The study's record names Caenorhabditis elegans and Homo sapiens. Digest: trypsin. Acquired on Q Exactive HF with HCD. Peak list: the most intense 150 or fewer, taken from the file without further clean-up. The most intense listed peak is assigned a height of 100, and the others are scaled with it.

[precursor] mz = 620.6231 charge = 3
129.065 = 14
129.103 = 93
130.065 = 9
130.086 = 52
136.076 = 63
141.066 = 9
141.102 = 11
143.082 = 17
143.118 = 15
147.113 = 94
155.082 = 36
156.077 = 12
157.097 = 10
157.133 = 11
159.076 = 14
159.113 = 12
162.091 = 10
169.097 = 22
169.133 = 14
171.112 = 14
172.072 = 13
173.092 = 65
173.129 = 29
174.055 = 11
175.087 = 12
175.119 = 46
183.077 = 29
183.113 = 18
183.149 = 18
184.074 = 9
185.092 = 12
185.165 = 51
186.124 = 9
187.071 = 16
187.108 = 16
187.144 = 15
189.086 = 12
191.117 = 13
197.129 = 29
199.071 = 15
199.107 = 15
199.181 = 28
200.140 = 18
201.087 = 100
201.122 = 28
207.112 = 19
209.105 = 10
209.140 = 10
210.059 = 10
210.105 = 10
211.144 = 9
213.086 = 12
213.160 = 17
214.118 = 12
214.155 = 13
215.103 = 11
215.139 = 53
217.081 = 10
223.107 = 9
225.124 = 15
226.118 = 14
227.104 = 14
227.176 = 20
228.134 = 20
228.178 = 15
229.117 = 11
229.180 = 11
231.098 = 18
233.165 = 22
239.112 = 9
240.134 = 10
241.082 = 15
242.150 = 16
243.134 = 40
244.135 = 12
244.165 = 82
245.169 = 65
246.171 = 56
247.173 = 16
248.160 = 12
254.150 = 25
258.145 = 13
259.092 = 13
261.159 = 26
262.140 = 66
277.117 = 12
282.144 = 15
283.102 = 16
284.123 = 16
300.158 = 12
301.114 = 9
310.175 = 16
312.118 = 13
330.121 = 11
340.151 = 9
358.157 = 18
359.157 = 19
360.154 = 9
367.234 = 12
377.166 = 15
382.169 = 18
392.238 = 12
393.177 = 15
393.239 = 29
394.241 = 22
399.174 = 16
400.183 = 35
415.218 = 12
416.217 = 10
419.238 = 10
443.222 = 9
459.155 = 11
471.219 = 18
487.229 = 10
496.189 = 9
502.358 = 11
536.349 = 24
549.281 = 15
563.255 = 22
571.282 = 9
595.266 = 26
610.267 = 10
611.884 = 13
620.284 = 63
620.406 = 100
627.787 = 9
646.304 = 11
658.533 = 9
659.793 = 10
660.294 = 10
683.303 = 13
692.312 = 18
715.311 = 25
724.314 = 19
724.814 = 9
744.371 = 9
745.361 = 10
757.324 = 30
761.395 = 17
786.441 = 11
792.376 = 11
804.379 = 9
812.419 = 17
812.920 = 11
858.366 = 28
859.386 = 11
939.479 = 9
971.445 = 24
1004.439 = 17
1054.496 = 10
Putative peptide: EAVIEEAM(ox)LTHGWDDK
Confidence: firm
Other contenders: -
Elemental formula: C80H122N20O29S; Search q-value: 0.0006; Organism: Caenorhabditis elegans
Ions assigned: 147.113 -> y1, 262.140 -> y2, 377.166 -> y3, 189.086 -> y3++, 563.255 -> y4, 757.324 -> y6, 858.366 -> y7, 971.445 -> y8, 595.266 -> y10++, 659.793 -> y11++, 724.314 -> y12++, 201.087 -> b2, 300.158 -> b3, 129.103 -> y1-H2O, 130.086 -> y1-NH3, 359.157 -> y3-H2O, 1054.496 -> y9-CH4SO, 627.787 -> y11-CH4SO++, 692.312 -> y12-CH4SO++, 715.311 -> y12-H2O++, 183.077 -> b2-H2O, 282.144 -> b3-H2O, 173.092 -> a2, 496.189 -> internal HGWD, 660.294 -> y11++ M+1, 724.814 -> y12++ M+1